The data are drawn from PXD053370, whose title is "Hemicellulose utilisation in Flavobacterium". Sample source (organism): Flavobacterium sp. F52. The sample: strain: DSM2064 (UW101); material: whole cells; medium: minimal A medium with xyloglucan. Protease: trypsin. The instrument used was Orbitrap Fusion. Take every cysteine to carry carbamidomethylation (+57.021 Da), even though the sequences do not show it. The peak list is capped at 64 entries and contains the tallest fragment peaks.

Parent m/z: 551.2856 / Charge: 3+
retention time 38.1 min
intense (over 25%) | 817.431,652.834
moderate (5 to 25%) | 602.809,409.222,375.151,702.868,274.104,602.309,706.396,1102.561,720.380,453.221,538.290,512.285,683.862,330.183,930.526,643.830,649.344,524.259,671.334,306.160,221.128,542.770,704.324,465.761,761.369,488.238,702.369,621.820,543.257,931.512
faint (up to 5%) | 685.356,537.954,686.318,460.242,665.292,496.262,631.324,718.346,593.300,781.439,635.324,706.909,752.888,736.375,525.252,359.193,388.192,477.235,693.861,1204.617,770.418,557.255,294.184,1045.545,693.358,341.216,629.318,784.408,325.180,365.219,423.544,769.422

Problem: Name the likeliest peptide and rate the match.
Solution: {"FTVTTGDIPAHFAFK": 0.99}

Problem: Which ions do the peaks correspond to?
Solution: a2 221.128 | internal TGD 274.104 | y2 294.184 | y5 2+ 325.180 | b3-H2O 330.183 | internal VTTG 359.193 | y3 365.219 | internal TTGD 375.151 | y7 2+ 409.222 | internal PAHF 453.221 | y8 2+ 465.761 | y4 512.285 | internal PAHFA 524.259 | y11-H2O 2+ 593.300 | y11 2+ 602.309 | y11 2+ iso1 602.809 | b12-H2O 2+ 635.324 | y12-H2O 2+ 643.830 | y5 649.344 | y12 2+ 652.834 | y13-H2O 2+ 693.358 | y13-NH3 2+ 693.861 | y13 2+ 702.369 | b7-H2O 704.324 | y6 720.380 | y14 2+ 752.888 | y7 817.431 | y8 930.526 | y9 1045.545 | y10 1102.561

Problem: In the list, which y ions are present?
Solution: y2, y3, y4, y5, y6, y7, y8, y9, y10, y11, y12, y13 and y14.

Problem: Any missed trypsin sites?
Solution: Missed cleavages: none.